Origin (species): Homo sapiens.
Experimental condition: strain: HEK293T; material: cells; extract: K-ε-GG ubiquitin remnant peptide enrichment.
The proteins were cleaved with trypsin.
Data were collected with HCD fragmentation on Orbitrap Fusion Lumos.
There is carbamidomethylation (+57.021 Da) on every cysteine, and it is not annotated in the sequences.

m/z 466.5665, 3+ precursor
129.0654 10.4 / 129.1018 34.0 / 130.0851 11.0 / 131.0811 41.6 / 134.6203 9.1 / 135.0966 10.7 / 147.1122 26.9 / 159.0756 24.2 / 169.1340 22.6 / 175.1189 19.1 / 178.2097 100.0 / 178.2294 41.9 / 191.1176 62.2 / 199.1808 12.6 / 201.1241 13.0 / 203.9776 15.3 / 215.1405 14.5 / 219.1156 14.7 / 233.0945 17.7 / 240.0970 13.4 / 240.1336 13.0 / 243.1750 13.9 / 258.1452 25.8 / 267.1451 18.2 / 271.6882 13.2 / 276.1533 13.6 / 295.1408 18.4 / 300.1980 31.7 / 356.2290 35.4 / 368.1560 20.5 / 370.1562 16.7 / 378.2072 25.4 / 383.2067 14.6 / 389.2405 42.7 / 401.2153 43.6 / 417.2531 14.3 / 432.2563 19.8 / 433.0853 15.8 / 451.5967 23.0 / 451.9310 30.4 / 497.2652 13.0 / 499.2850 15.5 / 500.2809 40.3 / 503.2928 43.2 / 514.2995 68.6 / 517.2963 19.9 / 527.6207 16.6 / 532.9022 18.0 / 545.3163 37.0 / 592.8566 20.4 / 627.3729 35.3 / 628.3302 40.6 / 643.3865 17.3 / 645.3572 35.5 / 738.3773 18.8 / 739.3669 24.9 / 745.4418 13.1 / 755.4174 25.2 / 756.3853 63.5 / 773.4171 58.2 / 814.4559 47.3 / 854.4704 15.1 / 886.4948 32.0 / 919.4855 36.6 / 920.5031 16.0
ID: AFMESSSLQK[GG]R
Posterior probability: 0.90
Close rivals: none found
Molecular formula: C58H96N18O20S
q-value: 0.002
Taxon: Homo sapiens
Residues the ladder does not order: A1-F2, M3-E4, S7-L8
Identified fragments: y1 (175.1189) | a2 (191.1176) | b2 (219.1156) | y2 (417.2531) | y3 (545.3163) | y5 (745.4418) | y6-H2O (814.4559) | y7 (919.4855)